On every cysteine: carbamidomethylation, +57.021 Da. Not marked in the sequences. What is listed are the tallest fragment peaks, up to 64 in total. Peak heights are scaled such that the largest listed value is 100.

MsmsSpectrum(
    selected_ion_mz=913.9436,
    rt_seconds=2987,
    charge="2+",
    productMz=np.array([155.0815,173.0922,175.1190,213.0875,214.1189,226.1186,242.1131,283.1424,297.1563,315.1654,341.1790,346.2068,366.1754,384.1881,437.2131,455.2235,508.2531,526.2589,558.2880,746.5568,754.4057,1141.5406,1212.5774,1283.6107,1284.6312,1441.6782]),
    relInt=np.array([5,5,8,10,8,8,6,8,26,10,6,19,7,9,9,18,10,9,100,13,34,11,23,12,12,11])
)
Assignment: AAATASAAAEEEPVPDAQK, 0.99
Modified residues: none
Molecular formula: C76H123N21O31
Backbone bonds with an ion: 9 of 18
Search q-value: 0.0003
Peaks accounted for: 346.2068 y3; 558.2880 y5; 754.4057 y7; 1141.5406 y10; 1212.5774 y11; 1283.6107 y12; 1441.6782 y14; 214.1189 b3; 315.1654 b4; 297.1563 b4-H2O; 455.2235 b6-H2O; 526.2589 b7-H2O; 155.0815 int. AT-H2O; 173.0922 int. AT; 213.0875 int. PD

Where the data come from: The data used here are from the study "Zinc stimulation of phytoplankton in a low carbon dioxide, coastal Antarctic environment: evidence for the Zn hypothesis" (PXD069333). The enzyme used for digestion was trypsin. The mass spectrometer used for acquisition was Orbitrap Fusion.